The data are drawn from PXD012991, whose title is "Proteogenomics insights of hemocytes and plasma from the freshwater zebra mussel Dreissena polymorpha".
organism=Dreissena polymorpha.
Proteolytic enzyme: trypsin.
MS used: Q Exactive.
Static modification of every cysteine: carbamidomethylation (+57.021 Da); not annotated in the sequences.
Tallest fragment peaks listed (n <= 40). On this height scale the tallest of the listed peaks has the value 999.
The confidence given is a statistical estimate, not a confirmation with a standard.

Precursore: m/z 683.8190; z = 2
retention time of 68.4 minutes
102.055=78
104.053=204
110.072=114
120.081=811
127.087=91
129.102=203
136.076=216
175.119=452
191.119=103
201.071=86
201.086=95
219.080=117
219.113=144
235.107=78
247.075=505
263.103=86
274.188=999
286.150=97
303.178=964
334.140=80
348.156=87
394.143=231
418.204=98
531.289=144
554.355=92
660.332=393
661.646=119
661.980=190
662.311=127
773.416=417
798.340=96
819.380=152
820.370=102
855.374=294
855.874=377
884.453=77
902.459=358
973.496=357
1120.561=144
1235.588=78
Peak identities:
m/z 175.119: y1
m/z 303.178: y2
m/z 418.204: y3
m/z 531.289: y4
m/z 660.332: y5
m/z 773.416: y6
m/z 902.459: y7
m/z 973.496: y8
m/z 1120.561: y9
m/z 1235.588: y10
m/z 247.075: b2
m/z 394.143: b3
m/z 286.150: y2-NH3
m/z 884.453: y7-H2O
m/z 219.080: a2
m/z 191.119: int FA-CO
m/z 201.086: int AE
m/z 219.113: int FA
m/z 235.107: int DF-CO
m/z 263.103: int DF
m/z 334.140: int DFA
m/z 348.156: int FAE
m/z 102.055: Imm-E
m/z 104.053: Imm-M
m/z 120.081: Imm-F
Best candidate: MDFAEIEIDQR - 0.99
Modifications: none
Chemical formula: C58H91N15O21S
Explained intensity: 66%
Bond coverage: 10 of 10
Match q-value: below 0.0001
Organism: Dreissena polymorpha
Measured neutral mass: 1365.623 Da
Stretches of unproven order: none